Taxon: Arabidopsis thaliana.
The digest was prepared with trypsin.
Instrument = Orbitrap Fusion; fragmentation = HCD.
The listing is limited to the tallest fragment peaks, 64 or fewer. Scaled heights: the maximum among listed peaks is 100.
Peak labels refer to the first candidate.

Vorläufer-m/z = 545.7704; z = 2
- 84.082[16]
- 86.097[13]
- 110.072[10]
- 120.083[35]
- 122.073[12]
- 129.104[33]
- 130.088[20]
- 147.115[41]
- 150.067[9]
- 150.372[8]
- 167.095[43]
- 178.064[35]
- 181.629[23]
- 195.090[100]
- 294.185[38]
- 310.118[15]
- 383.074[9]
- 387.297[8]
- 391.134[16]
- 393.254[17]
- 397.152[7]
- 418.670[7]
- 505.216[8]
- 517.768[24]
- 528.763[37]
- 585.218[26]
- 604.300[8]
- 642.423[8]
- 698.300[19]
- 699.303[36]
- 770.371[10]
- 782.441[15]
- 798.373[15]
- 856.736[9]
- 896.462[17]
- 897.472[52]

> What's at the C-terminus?
K = lysine.

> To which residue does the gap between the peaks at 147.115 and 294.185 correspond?
A gap of 147.070 fits phenylalanine (F), residue mass 147.068.

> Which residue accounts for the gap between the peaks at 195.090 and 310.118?
With a residue mass of 115.027, aspartate (D) matches the gap of 115.028.

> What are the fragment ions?
147.12 y1 +K
294.19 y2 +F
393.25 y3 +V
896.46 y8
195.09 b2 +GH
310.12 b3 +D
397.15 b4 +S
585.22 b6 +GM
698.30 b7 +I
129.10 y1-H2O
130.09 y1-NH3
167.10 a2
391.13 int(DSGM)
84.08 imm(K-NH3)
86.10 imm(L/I)
110.07 imm(H)
120.08 imm(F)

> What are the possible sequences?
  GHDSGMIVFK [almost certain, 99%]